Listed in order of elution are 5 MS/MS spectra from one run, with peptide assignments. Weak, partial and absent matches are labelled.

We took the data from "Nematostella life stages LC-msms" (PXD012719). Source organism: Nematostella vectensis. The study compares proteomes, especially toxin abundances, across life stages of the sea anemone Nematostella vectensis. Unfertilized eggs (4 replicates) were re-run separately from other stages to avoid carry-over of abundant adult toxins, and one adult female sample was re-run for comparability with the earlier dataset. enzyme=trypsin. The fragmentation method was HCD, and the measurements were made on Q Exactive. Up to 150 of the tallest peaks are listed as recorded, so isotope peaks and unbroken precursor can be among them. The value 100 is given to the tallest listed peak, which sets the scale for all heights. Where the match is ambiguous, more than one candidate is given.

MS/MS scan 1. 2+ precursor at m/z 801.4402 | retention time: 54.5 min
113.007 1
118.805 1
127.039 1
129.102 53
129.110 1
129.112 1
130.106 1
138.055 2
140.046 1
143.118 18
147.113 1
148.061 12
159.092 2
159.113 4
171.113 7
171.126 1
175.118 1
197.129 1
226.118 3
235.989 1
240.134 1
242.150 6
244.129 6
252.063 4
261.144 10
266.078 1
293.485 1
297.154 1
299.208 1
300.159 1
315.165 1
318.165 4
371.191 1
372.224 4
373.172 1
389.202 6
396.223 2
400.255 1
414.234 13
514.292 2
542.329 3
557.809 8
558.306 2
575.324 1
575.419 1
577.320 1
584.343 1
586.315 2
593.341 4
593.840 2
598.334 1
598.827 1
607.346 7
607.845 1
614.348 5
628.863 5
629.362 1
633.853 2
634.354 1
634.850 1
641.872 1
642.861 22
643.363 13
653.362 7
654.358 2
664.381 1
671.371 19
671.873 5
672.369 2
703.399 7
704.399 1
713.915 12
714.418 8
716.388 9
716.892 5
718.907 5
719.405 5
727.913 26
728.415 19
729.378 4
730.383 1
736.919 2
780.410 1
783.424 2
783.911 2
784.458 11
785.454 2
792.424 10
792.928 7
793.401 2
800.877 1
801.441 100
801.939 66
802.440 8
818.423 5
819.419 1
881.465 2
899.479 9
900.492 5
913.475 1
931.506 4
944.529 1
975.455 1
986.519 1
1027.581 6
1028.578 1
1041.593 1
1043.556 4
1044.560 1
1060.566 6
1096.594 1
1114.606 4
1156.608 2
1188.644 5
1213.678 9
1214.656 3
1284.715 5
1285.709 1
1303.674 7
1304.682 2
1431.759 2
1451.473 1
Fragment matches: 147.113 = y1 +K, 703.399 = y6, 818.423 = y7 +N[+0.9840], 931.506 = y8 +L, 542.329 = b5, 671.371 = b6 +E, 784.458 = b7 +L, 899.479 = b8 +N[+0.9840], 1027.581 = b9 +K, 514.292 = b9^2+, 129.102 = y1-H2O, 653.362 = b6-H2O, 881.465 = b8-H2O, 801.441 = parent^2+, 315.165 = N[+0.9840]KA internal, 130.106 = y1-H2O isotope, 672.369 = b6 isotope, 704.399 = y6 isotope, 785.454 = b7 isotope, 801.939 = parent^2+ isotope, 802.440 = parent^2+ 2nd isotope, 1028.578 = b9 isotope
Interpretation: LKQTAELN[+0.9840]KADELK
Confidence: tentative

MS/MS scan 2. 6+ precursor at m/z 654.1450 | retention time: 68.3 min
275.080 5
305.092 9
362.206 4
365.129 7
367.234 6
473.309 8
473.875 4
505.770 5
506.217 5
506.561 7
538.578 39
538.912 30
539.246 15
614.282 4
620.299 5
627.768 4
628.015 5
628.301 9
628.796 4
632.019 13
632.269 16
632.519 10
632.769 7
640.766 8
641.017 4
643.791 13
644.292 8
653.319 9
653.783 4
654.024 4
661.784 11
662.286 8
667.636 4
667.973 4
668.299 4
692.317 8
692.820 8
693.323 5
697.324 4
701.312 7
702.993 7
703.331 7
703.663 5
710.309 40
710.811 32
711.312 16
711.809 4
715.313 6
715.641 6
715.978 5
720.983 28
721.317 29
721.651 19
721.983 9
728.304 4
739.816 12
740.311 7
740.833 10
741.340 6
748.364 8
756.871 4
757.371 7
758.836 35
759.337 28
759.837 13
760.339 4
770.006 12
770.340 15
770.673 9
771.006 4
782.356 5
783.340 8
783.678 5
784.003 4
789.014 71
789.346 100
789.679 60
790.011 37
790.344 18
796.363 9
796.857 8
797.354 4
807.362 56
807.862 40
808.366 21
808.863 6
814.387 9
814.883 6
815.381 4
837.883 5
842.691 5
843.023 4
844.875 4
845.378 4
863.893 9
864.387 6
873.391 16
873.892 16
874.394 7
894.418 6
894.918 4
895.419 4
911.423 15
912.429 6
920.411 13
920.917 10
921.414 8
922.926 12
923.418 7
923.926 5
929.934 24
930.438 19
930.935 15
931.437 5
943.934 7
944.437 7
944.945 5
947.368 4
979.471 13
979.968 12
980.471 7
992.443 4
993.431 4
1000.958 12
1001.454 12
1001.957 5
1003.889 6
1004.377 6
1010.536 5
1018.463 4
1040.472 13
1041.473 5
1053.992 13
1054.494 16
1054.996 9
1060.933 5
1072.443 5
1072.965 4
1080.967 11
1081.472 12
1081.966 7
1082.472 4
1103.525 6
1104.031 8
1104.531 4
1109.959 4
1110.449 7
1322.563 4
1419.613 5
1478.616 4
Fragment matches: 614.282 = y5, 701.312 = y6 +S, 1322.563 = y11, 661.784 = y11^2+, 1419.613 = y12 +P, 710.309 = y12^2+, 473.875 = y12^3+, 758.836 = y13^2+ +P, 506.217 = y13^3+, 807.362 = y14^2+ +P, 538.578 = y14^3+, 628.301 = y17^3+ +AVV, 362.206 = b3 +TFL, 620.299 = b6 +GSN, 920.411 = b16^2+, 1018.463 = b18^2+ +PV, 1053.992 = b19^2+ +A, 702.993 = b19^3+, 1103.525 = b20^2+ +V, 911.423 = b16-H2O^2+, 367.234 = PVAV internal, 538.912 = y14^3+ isotope, 539.246 = y14^3+ 2nd isotope, 662.286 = y11^2+ isotope, 703.331 = b19^3+ isotope, 703.663 = b19^3+ 2nd isotope, 710.811 = y12^2+ isotope, 711.312 = y12^2+ 2nd isotope, 711.809 = y12^2+ 3rd isotope, 759.337 = y13^2+ isotope, 759.837 = y13^2+ 2nd isotope, 760.339 = y13^2+ 3rd isotope, 807.862 = y14^2+ isotope, 808.366 = y14^2+ 2nd isotope, 808.863 = y14^2+ 3rd isotope, 920.917 = b16^2+ isotope, 921.414 = b16^2+ 2nd isotope, 1054.494 = b19^2+ isotope, 1054.996 = b19^2+ 2nd isotope, 1104.031 = b20^2+ isotope, 1104.531 = b20^2+ 2nd isotope
Interpretation: TFLGSNSDYC[+57.0215]VHHAHIPVAVVPPPPEHEESQSHKD via the M+2 peak
Confidence: fairly confident

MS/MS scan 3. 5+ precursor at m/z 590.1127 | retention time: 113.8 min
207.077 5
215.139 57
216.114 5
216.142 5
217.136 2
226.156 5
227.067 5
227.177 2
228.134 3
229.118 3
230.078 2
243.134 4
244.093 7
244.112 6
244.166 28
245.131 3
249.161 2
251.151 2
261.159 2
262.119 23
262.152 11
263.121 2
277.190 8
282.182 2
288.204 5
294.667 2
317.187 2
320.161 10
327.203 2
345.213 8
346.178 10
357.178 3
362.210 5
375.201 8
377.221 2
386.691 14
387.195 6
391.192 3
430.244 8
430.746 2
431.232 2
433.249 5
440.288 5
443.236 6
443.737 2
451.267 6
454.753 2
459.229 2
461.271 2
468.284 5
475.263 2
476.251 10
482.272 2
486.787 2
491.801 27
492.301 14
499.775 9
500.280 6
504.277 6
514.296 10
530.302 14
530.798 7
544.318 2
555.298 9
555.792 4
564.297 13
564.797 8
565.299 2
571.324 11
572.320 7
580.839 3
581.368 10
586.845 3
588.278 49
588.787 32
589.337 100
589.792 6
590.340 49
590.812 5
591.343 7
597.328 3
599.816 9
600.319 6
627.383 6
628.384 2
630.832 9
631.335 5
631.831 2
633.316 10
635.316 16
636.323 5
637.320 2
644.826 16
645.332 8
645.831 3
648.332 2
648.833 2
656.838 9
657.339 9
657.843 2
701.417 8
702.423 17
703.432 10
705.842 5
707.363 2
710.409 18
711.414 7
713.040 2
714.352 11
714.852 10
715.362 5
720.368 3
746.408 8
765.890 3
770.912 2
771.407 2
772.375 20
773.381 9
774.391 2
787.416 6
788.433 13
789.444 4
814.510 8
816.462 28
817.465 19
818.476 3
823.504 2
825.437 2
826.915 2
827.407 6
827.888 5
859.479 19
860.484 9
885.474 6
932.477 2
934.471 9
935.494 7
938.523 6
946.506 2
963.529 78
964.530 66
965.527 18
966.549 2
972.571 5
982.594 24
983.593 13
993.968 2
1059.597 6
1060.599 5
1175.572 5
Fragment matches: 288.204 = y2 +LR, 451.267 = y3 +Y, 294.667 = y4^2+ +H, 701.417 = y5 +I, 788.433 = y6 +S, 859.479 = y7 +A, 430.244 = y7^2+, 972.571 = y8 +L, 486.787 = y8^2+, 1059.597 = y9 +S, 530.302 = y9^2+, 586.845 = y10^2+ +L, 245.131 = b2 +LM, 346.178 = b3 +T, 932.477 = b8, 1175.572 = b10 +QD, 588.278 = b10^2+, 644.826 = b11^2+ +I, 765.890 = b13^2+ +IE, 217.136 = a2, 430.746 = y7^2+ isotope, 530.798 = y9^2+ isotope, 645.332 = b11^2+ isotope, 645.831 = b11^2+ 2nd isotope, 702.423 = y5 isotope, 703.432 = y5 2nd isotope, 860.484 = y7 isotope, 1060.599 = y9 isotope
Interpretation: LMTHHQALQDIIEDQLSLASIHYLR via the M+1 peak
Confidence: confident

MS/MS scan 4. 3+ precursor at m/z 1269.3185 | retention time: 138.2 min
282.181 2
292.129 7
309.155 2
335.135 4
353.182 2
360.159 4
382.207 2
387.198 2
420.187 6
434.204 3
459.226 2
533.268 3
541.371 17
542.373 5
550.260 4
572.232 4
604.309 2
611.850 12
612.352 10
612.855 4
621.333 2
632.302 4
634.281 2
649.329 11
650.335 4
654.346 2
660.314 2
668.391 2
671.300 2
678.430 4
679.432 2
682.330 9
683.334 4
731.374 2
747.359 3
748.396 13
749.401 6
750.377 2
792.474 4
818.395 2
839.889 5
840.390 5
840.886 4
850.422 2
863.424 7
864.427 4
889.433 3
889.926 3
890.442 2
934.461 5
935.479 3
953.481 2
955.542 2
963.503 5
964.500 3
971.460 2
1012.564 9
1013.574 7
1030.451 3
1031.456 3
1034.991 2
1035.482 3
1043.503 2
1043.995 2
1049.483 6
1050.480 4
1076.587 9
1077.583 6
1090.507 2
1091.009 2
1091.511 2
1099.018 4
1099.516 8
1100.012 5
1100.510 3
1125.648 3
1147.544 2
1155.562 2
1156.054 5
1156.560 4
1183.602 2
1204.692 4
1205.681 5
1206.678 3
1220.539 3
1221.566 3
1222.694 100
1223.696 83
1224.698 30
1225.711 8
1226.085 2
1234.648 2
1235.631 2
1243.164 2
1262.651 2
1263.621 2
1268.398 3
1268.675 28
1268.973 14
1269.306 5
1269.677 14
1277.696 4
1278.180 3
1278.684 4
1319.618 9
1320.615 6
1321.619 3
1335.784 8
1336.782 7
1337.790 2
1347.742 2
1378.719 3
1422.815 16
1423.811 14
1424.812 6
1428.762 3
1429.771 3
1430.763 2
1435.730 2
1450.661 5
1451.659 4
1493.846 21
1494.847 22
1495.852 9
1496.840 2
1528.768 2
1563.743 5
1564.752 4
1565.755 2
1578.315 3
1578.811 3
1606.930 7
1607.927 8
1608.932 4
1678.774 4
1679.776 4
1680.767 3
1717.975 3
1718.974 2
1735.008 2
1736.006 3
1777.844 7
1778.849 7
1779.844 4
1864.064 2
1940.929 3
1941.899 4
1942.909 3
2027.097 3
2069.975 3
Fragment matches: 541.371 = y5, 678.430 = y6 +H, 792.474 = y7 +N, 955.542 = y8 +Y, 1012.564 = y9 +G, 1125.648 = y10 +L, 1222.694 = y11 +P, 611.850 = y11^2+, 1335.784 = y12 +I, 668.391 = y12^2+, 1422.815 = y13 +S, 1493.846 = y14 +A, 1606.930 = y15 +I, 1735.008 = y16 +Q, 2027.097 = y18 +YQ[+0.9840], 1243.164 = y22^2+, 1435.730 = y26^2+, 1528.768 = y28^2+ +DA, 387.198 = b4, 550.260 = b5 +Y, 649.329 = b6 +V, 748.396 = b7 +V, 863.424 = b8 +D, 934.461 = b9 +A, 1049.483 = b10 +D, 1220.539 = b12 +GN, 1319.618 = b13 +V, 660.314 = b13^2+, 1450.661 = b14 +M, 1563.743 = b15 +L, 1678.774 = b16 +D, 839.889 = b16^2+, 1777.844 = b17 +V, 889.433 = b17^2+, 1940.929 = b18 +Y, 2069.975 = b19 +Q[+0.9840], 1035.482 = b19^2+, 1099.516 = b20^2+ +Q, 1156.054 = b21^2+ +I, 1205.681 = y11-NH3, 1717.975 = y16-NH3, 1234.648 = y22-NH3^2+, 632.302 = b6-NH3, 731.374 = b7-NH3, 459.226 = b9-NH3^2+, 1090.507 = b20-H2O^2+, 1226.085 = b23-H2O^2+, 621.333 = a6, 1262.651 = parent-H2O^3+, 282.181 = PAL internal, 335.135 = GNY internal, 360.159 = MLD internal, 434.204 = GNYV internal, 682.330 = PLGYNH internal, 542.373 = y5 isotope, 612.352 = y11^2+ isotope, 612.855 = y11^2+ 2nd isotope, 650.335 = b6 isotope, 679.432 = y6 isotope, 683.334 = PLGYNH internal isotope, 749.401 = b7 isotope, 840.390 = b16^2+ isotope, 840.886 = b16^2+ 2nd isotope, 864.427 = b8 isotope, 1013.574 = y9 isotope, 1050.480 = b10 isotope, 1091.009 = b20-H2O^2+ isotope, 1091.511 = b20-H2O^2+ 2nd isotope, 1100.012 = b20^2+ isotope, 1100.510 = b20^2+ 2nd isotope, 1156.560 = b21^2+ isotope, 1206.678 = y11-NH3 isotope, 1223.696 = y11 isotope, 1224.698 = y11 2nd isotope, 1225.711 = y11 3rd isotope, 1320.615 = b13 isotope, 1321.619 = b13 2nd isotope, 1336.782 = y12 isotope, 1337.790 = y12 2nd isotope, 1423.811 = y13 isotope, 1424.812 = y13 2nd isotope, 1451.659 = b14 isotope, 1494.847 = y14 isotope, 1495.852 = y14 2nd isotope, 1564.752 = b15 isotope, 1565.755 = b15 2nd isotope, 1607.927 = y15 isotope, 1608.932 = y15 2nd isotope, 1679.776 = b16 isotope, 1680.767 = b16 2nd isotope, 1718.974 = y16-NH3 isotope, 1736.006 = y16 isotope, 1778.849 = b17 isotope, 1779.844 = b17 2nd isotope
Interpretation: SKGNYVVDADGNVMLDVYQ[+0.9840]QIASIPLGYNHPALLK via the M+2 peak
Confidence: leaning
Runners-up: SKGNYVVDADGNVMLDVYQQ[+0.9840]IASIPLGYNHPALLK via the M+2 peak [doubtful]

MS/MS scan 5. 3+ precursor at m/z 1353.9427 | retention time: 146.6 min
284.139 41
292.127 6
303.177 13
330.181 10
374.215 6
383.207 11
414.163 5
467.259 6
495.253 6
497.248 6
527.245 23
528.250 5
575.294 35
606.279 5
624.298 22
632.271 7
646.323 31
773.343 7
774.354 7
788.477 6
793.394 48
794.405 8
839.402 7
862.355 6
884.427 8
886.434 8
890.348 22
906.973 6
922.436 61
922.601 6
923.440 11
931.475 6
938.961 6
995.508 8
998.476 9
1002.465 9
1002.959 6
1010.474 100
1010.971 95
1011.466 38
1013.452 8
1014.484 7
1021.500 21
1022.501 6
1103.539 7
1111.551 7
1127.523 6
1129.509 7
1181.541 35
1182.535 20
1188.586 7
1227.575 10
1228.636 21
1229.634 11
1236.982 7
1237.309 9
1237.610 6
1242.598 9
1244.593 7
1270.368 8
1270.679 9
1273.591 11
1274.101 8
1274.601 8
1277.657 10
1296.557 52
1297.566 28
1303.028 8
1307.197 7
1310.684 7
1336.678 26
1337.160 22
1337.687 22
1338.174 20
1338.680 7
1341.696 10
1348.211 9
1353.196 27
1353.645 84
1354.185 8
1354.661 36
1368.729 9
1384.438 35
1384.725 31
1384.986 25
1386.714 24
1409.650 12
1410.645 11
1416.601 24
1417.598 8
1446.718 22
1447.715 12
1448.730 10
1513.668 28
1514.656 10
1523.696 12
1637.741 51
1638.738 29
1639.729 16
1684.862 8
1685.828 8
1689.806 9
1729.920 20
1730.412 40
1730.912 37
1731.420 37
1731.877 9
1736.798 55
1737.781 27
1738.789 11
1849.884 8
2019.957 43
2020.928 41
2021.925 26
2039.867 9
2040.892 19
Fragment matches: 303.177 = y3 +AGR, 374.215 = y4 +A, 575.294 = y6 +NS, 646.323 = y7 +A, 793.394 = y8 +F, 922.436 = y9 +E, 1021.500 = y10 +V, 1181.541 = y11 +C[+57.0215], 1296.557 = y12 +D, 1409.650 = y13 +L, 1523.696 = y14 +N, 1637.741 = y15 +N, 1736.798 = y16 +V, 2019.957 = y18 +PW, 1010.474 = y18^2+, 1273.591 = y23^2+, 495.253 = b4, 624.298 = b5 +E, 884.427 = b7 +PY, 1013.452 = b8 +E, 1127.523 = b10 +GG, 1513.668 = b13 +QEE, 2039.867 = b18, 330.181 = b3-H2O, 284.139 = PW internal, 383.207 = PWV internal, 414.163 = PSDN internal, 497.248 = PWVN internal, 527.245 = PSDNI internal, 632.271 = PYEGGQ internal, 528.250 = PSDNI internal isotope, 923.440 = y9 isotope, 1010.971 = y18^2+ isotope, 1011.466 = y18^2+ 2nd isotope, 1022.501 = y10 isotope, 1182.535 = y11 isotope, 1274.101 = y23^2+ isotope, 1274.601 = y23^2+ 2nd isotope, 1297.566 = y12 isotope, 1410.645 = y13 isotope, 1638.738 = y15 isotope, 1639.729 = y15 2nd isotope
Interpretation: FSLFEPYEGGQEEPSDNIPWVNNLDC[+57.0215]VEFANSAAGR via the M+1 peak
Confidence: confident